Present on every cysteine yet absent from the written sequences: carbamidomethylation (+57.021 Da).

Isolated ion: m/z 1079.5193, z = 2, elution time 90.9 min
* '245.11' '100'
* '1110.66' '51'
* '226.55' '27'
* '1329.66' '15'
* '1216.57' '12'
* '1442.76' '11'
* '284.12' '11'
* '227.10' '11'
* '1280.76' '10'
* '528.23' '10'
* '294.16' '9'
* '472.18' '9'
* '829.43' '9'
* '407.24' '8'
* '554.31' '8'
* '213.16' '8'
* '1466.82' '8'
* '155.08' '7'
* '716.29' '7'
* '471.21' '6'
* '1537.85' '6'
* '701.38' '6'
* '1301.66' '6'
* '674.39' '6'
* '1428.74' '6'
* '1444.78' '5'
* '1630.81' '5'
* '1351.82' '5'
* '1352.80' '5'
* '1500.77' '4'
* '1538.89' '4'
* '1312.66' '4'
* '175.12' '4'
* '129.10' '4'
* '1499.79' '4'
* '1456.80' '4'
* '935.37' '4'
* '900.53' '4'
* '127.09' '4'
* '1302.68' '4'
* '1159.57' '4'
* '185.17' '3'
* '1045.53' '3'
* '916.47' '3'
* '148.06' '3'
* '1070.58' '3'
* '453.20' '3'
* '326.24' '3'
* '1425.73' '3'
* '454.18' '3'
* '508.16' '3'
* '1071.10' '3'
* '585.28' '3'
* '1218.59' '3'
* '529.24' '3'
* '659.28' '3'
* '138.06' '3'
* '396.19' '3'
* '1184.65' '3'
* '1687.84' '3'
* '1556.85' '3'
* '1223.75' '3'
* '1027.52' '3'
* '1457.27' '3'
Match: GVHIFFQSENGIIGMGPEPE (confident, 99%)
Cleavages seen: 16 of 19
Taxon: Fervidobacterium pennivorans
Fragment matches:
148.06: y1
245.11: y2
471.21: y4
528.23: y5
659.28: y6
716.29: y7
294.16: b3
407.24: b4
554.31: b5
701.38: b6
829.43: b7
916.47: b8
1045.53: b9
1159.57: b10
1216.57: b11
1329.66: b12
1442.76: b13
1499.79: b14
1630.81: b15
1687.84: b16
227.10: y2-H2O
453.20: y4-H2O
1027.52: b9-H2O
1312.66: b12-NH3
1425.73: b13-NH3
129.10: a2
1301.66: a12
127.09: int GP-CO
155.08: int GP
284.12: int GPE

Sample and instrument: Species sampled: Fervidobacterium pennivorans DSM 9078. Digestion: trypsin. The peptides were measured on Orbitrap Exploris 480.